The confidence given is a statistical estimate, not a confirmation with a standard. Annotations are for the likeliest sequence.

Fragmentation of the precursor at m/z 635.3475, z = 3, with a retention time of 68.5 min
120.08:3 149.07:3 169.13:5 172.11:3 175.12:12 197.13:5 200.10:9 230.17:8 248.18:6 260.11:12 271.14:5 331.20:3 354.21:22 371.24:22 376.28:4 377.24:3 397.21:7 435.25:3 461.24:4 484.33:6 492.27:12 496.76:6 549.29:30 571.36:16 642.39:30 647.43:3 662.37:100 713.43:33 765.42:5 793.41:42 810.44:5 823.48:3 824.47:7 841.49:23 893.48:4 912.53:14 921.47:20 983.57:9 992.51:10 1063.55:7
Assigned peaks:
175.12 y1
371.24 y3
484.33 y4
571.36 y5
642.39 y6
713.43 y7
841.49 y8
912.53 y9
983.57 y10
377.24 b1
492.27 b2
549.29 b3
662.37 b4
793.41 b5
921.47 b6
992.51 b7
1063.55 b8
354.21 y3-NH3
823.48 y8-H2O
824.47 y8-NH3
765.42 a5
893.48 a6
169.13 PV-CO internal
172.11 QA-CO internal
197.13 PV internal
200.10 QA internal
260.11 MQ internal
271.14 QAA internal
120.08 imm(F)
230.17 tag ion
Match: (tmt)-FDGIMQAAQAASIPVR, almost certain
Modified residues: a TMT 6/10/11-plex tag on the N-terminus
Intensity explained: 92%
Measured neutral mass: 1903.021 Da
Order taken from the database: P14-V15

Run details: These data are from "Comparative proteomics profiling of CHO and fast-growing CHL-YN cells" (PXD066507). Organism: Cricetulus griseus. The study compares the proteomes of antibody-producing Chinese hamster lung (CHL-YN) cells, antibody-producing CHO-K1 cells and Chinese hamster lung tissue. The aim is to find which features of the fast-growing CHL-YN host come from the tissue and which are unique to the cell line. Biological triplicates of each group were TMT10plex-labelled, pooled and fractionated into 24 fractions, so each run holds all groups. Experimental condition: tmt channels: CHO-K1-IgG cells, CHL-YN-IgG cells, lung tissue (triplicates); fraction: 24. The digest was prepared with trypsin. The peptide ions were fragmented by HCD; the mass spectrometer was Orbitrap Fusion Lumos.